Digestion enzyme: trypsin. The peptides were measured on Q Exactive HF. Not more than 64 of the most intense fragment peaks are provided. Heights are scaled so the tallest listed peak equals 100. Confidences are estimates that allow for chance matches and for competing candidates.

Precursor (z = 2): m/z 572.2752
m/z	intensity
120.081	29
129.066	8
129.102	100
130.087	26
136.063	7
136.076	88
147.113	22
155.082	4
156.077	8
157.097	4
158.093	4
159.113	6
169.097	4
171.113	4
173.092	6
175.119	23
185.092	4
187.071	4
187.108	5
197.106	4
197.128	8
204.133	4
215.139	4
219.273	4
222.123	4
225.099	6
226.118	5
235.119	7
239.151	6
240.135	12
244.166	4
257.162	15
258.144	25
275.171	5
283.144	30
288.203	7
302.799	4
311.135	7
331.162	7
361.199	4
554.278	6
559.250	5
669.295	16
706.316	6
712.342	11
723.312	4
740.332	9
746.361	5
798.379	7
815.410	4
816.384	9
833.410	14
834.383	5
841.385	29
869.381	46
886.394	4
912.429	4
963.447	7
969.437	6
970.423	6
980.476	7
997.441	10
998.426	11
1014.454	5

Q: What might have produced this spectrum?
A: YFSRDAEQK, 0.99

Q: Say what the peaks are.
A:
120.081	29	imm. F
129.066	8	n/a
129.102	100	y1-H2O
130.087	26	y1-NH3
136.063	7	n/a
136.076	88	imm. Y
147.113	22	y1
155.082	4	n/a
156.077	8	n/a
157.097	4	n/a
158.093	4	n/a
159.113	6	n/a
169.097	4	n/a
171.113	4	n/a
173.092	6	n/a
175.119	23	n/a
185.092	4	n/a
187.071	4	internal DA
187.108	5	n/a
197.106	4	n/a
197.128	8	n/a
204.133	4	n/a
215.139	4	n/a
219.273	4	n/a
222.123	4	n/a
225.099	6	n/a
226.118	5	n/a
235.119	7	n/a
239.151	6	n/a
240.135	12	n/a
244.166	4	n/a
257.162	15	y2-H2O
258.144	25	y2-NH3
275.171	5	y2
283.144	30	a2
288.203	7	n/a
302.799	4	n/a
311.135	7	b2
331.162	7	n/a
361.199	4	n/a
554.278	6	b4
559.250	5	n/a
669.295	16	b5
706.316	6	n/a
712.342	11	a6
723.312	4	b6-NH3
740.332	9	b6
746.361	5	n/a
798.379	7	n/a
815.410	4	y7-H2O
816.384	9	y7-NH3
833.410	14	y7
834.383	5	n/a
841.385	29	a7
869.381	46	b7
886.394	4	n/a
912.429	4	n/a
963.447	7	y8-NH3
969.437	6	a8
970.423	6	n/a
980.476	7	y8
997.441	10	b8
998.426	11	n/a
1014.454	5	n/a

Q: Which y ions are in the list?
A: y1, y2, y7 and y8.